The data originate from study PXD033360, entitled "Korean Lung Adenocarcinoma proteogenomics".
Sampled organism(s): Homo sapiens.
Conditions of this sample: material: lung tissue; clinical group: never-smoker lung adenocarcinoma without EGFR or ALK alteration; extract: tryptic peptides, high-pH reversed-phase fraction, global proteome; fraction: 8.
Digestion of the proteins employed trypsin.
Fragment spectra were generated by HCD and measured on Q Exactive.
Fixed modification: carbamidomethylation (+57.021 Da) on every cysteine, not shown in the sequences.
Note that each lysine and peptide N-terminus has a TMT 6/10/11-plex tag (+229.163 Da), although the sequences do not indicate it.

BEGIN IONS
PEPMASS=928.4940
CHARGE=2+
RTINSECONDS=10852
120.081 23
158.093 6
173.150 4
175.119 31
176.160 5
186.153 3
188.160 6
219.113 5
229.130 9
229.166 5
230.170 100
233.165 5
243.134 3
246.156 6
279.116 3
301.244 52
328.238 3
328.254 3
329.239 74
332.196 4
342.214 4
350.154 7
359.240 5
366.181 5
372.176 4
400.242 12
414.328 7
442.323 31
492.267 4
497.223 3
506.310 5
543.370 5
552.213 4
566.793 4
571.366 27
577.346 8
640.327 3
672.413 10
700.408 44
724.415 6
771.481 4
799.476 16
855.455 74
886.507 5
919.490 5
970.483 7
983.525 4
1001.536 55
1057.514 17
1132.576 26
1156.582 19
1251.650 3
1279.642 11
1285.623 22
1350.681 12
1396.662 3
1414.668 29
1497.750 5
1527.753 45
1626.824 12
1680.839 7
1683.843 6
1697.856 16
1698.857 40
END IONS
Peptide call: VIEEVSDMFAFIAR (0.99)
Matched intensity: 86%
Cleavages seen: 13 of 13
Protein match: Prolyl endopeptidase (PREP, P48147)
Protein positions: 689-702
Organism: Homo sapiens
Peak assignments:
120.08,Imm-F
158.09,y1-17
175.12,y1
219.11,internal FA
229.13,y2-17
230.17,cleaved tag
243.13,internal IE
246.16,y2
279.12,internal MF
301.24,a1
329.24,b1
332.20,internal AFI
342.21,y3-17
350.15,internal MFA
359.24,y3
366.18,internal FAF
372.18,internal IEE
414.33,a2
442.32,b2
497.22,internal MFAF
506.31,y4
543.37,a3
571.37,b3
577.35,y5
672.41,a4
700.41,b4
724.42,y6
771.48,a5
799.48,b5
855.46,y7
886.51,b6
919.49,p-18^2
970.48,y8
983.53,b7-18
1001.54,b7
1057.51,y9
1132.58,b8
1156.58,y10
1251.65,a9
1279.64,b9
1285.62,y11
1350.68,b10
1396.66,y12-18
1414.67,y12
1497.75,b11
1527.75,y13